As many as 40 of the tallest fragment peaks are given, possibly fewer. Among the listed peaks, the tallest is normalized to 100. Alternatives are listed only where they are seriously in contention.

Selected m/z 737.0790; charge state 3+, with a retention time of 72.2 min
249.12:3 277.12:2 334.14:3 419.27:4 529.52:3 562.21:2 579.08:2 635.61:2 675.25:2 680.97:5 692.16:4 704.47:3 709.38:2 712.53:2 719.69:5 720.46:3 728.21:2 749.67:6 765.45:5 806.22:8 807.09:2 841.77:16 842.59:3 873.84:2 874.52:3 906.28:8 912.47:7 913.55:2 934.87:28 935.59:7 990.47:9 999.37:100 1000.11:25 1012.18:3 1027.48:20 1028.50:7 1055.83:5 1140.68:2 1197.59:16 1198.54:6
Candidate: VIEGEALDLIVGSRPLM[Oxidation]VPGK, probability 0.98
PTMs: oxidation on M17; Monoisotopic mass: 2208.2188 Da; Error: -1.6 ppm; Explained intensity: 59%; Cleavages seen: 10 of 20; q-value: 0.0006; Source protein: M18 family aminopeptidase (SAMN02745229_02352, A0A1M5ZKM1); Location: 187-207
Fragment annotation:
y10²⁺	529.52
y11²⁺	579.08
y13²⁺	692.16
b7	712.53
y14²⁺	749.67
y15²⁺	806.22
y16²⁺	841.77
y17²⁺	906.28
a9	912.47
y18²⁺	934.87
y19-H2O²⁺ or y19-NH3²⁺	990.47
y19²⁺	999.37
y20²⁺	1055.83

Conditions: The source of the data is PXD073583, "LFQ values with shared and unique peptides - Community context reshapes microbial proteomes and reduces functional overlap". Sample details: medium: YCFA medium. Proteolysis was carried out with trypsin. MS2 fragmentation method: CID. Fragment m/z values are accurate only to about 0.5.